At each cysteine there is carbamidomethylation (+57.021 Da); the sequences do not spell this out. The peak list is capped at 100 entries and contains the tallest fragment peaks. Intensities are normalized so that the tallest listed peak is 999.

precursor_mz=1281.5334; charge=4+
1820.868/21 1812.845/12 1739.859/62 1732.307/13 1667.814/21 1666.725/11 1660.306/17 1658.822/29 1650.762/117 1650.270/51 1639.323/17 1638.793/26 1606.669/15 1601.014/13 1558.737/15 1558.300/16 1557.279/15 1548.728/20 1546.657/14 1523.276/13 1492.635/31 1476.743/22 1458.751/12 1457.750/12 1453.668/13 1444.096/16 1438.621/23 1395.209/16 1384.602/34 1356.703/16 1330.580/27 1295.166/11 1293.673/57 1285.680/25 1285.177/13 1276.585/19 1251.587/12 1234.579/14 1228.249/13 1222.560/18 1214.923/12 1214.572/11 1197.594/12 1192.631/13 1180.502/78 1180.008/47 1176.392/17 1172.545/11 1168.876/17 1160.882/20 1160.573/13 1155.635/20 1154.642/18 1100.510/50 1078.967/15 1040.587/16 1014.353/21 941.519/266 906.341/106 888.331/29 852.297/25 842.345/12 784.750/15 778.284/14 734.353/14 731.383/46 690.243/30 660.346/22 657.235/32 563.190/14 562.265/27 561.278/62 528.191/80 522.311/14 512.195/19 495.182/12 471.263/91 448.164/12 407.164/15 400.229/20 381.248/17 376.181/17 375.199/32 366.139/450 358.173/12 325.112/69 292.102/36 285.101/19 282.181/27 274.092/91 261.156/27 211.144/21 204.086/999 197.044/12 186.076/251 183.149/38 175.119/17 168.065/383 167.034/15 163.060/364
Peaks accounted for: 168.065 HexNAc-2H2O | 183.149 internal-PI-CO | 186.076 HexNAc-H2O | 204.086 HexNAc | 211.144 internal-PI | 261.156 y3 | 282.181 internal-PIA | 285.101 b2 | 358.173 y4-NH3 | 366.139 HexHexNAc | 375.199 y4 | 381.248 internal-VPIA | 448.164 b3 | 471.263 y9++ | 528.191 Hex2HexNAc | 561.278 y5 | 563.190 b4 | 660.346 y6 | 731.383 y7 | 734.353 internal-PPYYNV | 778.284 b6 | 842.345 b7-CH4SO | 888.331 b7-H2O | 906.341 b7 | 941.519 y9 | 1040.587 y10 | 1100.510 Y1+++ | 1285.680 y12 | 1356.703 y13 | 1457.750 y14 | 1458.751 y14 isotope | 1548.728 Y0++ | 1650.270 Y1++ | 1650.762 Y1++ isotope
Matches:
1. M[Oxidation]HYDQSQPPYYNVTAMNVPIAVWNGGK carrying about 2027 Da of N-glycan of unsettled composition (90%)
Neutral mass: 5122.104 Da

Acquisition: Digestion: trypsin. The technique used to fragment the peptides was HCD.